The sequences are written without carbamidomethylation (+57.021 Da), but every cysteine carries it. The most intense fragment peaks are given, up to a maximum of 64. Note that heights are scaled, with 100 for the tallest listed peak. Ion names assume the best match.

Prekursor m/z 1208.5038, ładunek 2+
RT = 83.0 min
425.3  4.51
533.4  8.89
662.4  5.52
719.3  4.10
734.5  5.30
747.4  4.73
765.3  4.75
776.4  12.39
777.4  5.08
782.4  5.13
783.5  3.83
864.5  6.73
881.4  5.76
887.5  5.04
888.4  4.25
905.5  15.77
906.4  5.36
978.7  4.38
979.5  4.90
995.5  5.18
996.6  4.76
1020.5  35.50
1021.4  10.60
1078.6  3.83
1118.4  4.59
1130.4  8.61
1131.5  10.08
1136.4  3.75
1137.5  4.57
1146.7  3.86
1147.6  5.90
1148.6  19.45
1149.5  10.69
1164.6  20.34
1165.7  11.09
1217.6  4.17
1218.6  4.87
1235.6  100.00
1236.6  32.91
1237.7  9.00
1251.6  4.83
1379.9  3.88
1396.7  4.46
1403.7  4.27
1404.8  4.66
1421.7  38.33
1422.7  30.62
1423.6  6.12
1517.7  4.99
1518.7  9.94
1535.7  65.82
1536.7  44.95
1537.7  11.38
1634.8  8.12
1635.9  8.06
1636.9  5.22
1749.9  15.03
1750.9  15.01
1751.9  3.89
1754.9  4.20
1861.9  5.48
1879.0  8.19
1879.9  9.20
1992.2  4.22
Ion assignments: 533.4: y5+; 662.4: y6+ +E; 776.4: y7+ +N; 905.5: y8+ +E; 1020.5: y9+ +D; 1148.6: y10+ +Q; 1235.6: y11+ +S; 1421.7: y12+ +W; 1535.7: y13+ +N; 1634.8: y14+ +V; 1749.9: y15+ +D; 1879.0: y16+ +E; 425.3: b3+ +FNY; 782.4: b6+ +LED; 881.4: b7+ +V; 995.5: b8+ +N; 1396.7: b11+ +WSQ; 1754.9: b14+ +DEN; 887.5: y8-H2O+; 1131.5: y10-NH3+; 1217.6: y11-H2O+; 1218.6: y11-NH3+; 1403.7: y12-H2O+; 1517.7: y13-H2O+; 1518.7: y13-NH3+; 1861.9: y16-NH3+; 765.3: b6-NH3+; 864.5: b7-NH3+; 978.7: b8-NH3+; 1164.6: b9-NH3+; 1251.6: b10-NH3+; 777.4: y7+ M+1; 906.4: y8+ M+1; 1021.4: y9+ M+1; 1149.5: y10+ M+1; 1165.7: b9-NH3+ M+1; 1236.6: y11+ M+1; 1422.7: y12+ M+1; 1536.7: y13+ M+1; 1635.9: y14+ M+1; 1750.9: y15+ M+1; 1879.9: y16+ M+1
Proposed peptides: {"FNYLEDVNWSQDENEDADGR": "99%"}
PTMs: none
Mass error: +1.8 ppm
Bonds covered: 13 of 19
Source protein: DUF1410 domain-containing protein (mhp447, Q600K8)
Taxon: Mesomycoplasma hyopneumoniae
Observed mass: 2414.993 Da

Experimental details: The study covers Mesomycoplasma hyopneumoniae 232 and Mycoplasma feriruminatoris. Conditions of this sample: strain: 232; material: cells; medium: Hayflick medium without glucose with 0.5% sodium pyruvate; time: 48 h growth. The sample was digested using trypsin. For these measurements the instrument was LTQ Orbitrap Velos and fragmentation was done by CID. Expect fragment mass errors of up to 0.5 m/z.